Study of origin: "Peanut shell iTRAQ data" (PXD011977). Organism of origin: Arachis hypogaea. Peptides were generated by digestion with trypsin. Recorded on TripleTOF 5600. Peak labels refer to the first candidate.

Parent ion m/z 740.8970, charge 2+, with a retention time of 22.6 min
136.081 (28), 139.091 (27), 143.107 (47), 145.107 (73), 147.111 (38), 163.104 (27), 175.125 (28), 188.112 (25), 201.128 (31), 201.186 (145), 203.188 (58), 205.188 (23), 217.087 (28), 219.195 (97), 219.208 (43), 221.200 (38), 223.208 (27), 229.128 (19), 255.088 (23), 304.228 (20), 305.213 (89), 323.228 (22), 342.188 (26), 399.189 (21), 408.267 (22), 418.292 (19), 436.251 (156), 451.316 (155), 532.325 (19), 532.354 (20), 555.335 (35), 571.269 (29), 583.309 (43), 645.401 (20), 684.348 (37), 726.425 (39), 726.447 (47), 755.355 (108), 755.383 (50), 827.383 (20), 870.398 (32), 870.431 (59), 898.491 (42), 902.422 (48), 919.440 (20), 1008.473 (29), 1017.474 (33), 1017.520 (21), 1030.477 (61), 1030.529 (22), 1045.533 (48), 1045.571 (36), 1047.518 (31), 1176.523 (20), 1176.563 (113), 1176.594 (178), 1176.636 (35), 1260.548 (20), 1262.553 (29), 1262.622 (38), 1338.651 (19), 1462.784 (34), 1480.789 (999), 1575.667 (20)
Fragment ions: 436.251 b1+; 451.316 y1+; 305.213 whole tag; 1030.477 b6+; 755.383 b4+; 902.422 b5+; 726.447 y3+; 898.491 y5+; 1045.571 y6+; 555.335 a2+
Interpretation: [iTRAQ8plex]-MFGDFQK[iTRAQ8plex] (95%)
PTMs: an iTRAQ 8-plex tag on the N-terminus and an iTRAQ 8-plex tag on K7; Calculated monoisotopic mass: 1479.8005 Da; Precursor mass error: -14.2 ppm; Explained intensity: 19%; Neutral mass: 1479.779 Da; Stretches of unproven order: G3-D4